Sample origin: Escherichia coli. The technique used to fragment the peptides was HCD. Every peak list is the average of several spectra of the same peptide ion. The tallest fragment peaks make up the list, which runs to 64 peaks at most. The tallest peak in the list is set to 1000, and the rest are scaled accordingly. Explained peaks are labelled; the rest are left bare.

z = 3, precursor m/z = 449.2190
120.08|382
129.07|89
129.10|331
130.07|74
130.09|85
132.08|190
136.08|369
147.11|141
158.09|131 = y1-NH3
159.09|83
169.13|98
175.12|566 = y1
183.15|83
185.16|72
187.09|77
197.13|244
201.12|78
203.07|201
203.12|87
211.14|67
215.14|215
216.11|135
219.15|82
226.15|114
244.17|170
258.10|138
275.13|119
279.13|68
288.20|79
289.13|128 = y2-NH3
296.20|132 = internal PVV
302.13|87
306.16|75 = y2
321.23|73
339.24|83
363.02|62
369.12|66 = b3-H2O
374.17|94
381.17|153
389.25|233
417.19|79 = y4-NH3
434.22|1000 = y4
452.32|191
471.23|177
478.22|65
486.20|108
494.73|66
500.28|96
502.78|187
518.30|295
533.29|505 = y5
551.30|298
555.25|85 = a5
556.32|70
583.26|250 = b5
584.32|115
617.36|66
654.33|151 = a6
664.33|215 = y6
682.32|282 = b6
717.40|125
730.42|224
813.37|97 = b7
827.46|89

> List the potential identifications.
C(+39.99)DKPVVMVGAMR, firm

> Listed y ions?
y1, y2, y4, y5 and y6.